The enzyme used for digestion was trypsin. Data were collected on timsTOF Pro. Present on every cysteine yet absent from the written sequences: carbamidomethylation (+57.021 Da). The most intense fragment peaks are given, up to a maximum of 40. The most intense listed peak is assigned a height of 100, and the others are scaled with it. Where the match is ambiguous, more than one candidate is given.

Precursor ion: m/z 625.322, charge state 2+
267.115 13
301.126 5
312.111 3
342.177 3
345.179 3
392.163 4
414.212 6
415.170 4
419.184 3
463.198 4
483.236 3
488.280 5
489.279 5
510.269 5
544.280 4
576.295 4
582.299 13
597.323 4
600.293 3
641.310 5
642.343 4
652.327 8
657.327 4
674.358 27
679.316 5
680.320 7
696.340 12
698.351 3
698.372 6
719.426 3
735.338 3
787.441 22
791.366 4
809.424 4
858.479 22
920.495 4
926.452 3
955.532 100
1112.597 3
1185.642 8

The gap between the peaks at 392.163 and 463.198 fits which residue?
The residue mass of alanine (A) is 71.037, which matches the gap of 71.035.

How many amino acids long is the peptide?
Its length is 10 residues.

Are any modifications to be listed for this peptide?
Yes, list oxidation on M1.

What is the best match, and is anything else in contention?
M[Oxidation]FPALWNNIK
Confidence in the match: near certain

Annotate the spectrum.
  488.28 y4
  674.36 y5
  787.44 y6
  858.48 y7
  955.53 y8
  392.16 b3
  463.20 b4
  657.33 y5-NH3
  926.45 b8-CH4SO
  267.12 a2
  301.13 internal-WN
  342.18 internal-NNI
  414.21 internal-LWN
  415.17 internal-WNN
  582.30 internal-PALWN
  696.34 internal-PALWNN